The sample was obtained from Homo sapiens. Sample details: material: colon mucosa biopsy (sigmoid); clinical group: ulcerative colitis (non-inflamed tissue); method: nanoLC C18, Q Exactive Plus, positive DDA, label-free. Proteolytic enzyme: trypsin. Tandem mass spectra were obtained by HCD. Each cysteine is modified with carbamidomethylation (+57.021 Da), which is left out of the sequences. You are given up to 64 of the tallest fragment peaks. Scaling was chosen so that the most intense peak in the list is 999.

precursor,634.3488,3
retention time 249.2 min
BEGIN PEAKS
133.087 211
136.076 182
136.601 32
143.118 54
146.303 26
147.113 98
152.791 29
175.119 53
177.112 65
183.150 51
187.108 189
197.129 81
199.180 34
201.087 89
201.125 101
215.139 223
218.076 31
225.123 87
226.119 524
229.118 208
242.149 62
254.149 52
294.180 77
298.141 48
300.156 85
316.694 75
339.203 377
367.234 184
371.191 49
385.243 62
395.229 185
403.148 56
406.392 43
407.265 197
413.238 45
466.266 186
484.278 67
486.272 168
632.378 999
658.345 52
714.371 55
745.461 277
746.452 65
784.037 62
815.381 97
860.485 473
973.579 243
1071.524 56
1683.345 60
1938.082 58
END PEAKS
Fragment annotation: 147.11 -> y(1) +K, 294.18 -> y(2) +F, 407.27 -> y(3) +L, 632.38 -> y(5) +PQ, 316.69 -> y(5)++, 745.46 -> y(6) +I, 860.49 -> y(7) +D, 973.58 -> y(8) +I, 300.16 -> b(3) +ELG, 413.24 -> b(4) +L, 484.28 -> b(5) +A, 815.38 -> b(8) +ESD, 225.12 -> b(2)-H2O, 395.23 -> b(4)-H2O, 466.27 -> b(5)-H2O, 215.14 -> a(2), 385.24 -> a(4), 201.09 -> AE internal, 201.13 -> DI-CO internal, 226.12 -> PQ internal, 229.12 -> DI internal, 242.15 -> QL internal, 339.20 -> IPQ internal, 371.19 -> GLAE internal, 403.15 -> AESD internal, 486.27 -> PQLF internal
Top candidate: ELGLAESDIIDIPQLFK (99%)
Modified residues: none | Chemical formula: C87H141N19O28 | Calculated mass: 1900.0193 Da | Error: +2.7 ppm | Explained intensity: 74% | Bond coverage: 11 of 16 | Order taken from the database: E1-G3, E6-D8, P13-Q14